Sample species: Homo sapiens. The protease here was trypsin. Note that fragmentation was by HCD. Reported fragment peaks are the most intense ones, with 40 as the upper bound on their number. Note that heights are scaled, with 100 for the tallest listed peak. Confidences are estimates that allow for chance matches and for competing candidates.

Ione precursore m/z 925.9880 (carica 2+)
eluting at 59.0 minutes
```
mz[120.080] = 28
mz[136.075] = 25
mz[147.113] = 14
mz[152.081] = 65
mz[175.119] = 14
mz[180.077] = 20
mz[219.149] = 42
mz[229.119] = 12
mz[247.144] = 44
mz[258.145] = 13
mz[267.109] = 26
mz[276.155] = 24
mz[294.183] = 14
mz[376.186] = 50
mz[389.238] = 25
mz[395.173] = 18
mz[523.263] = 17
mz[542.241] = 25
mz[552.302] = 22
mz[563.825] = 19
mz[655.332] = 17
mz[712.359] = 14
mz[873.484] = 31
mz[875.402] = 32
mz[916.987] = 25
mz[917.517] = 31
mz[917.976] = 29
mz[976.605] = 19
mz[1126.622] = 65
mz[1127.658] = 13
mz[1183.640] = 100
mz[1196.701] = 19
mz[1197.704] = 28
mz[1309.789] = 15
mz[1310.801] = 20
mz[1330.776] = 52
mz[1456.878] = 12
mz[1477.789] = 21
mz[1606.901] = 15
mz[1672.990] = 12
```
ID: [+42.0106]-HSQFIGYPITLYLEK 50%; or [+42.0106]-HSQFLGYPITLYLEK 50%
I/L variants: identical fragment masses.
Observed mass: 1849.961 Da
Fragment assignments for the first candidate:
120.080: imm F
136.075: imm Y
147.113: y(1)
152.081: a(1)
180.077: b(1)
258.145: y(2)-H2O
267.109: b(2)
276.155: y(2)
389.238: y(3)
395.173: b(3)
542.241: b(4)
552.302: y(4)
655.332: b(5)
875.402: b(7)
916.987: prec-H2O^2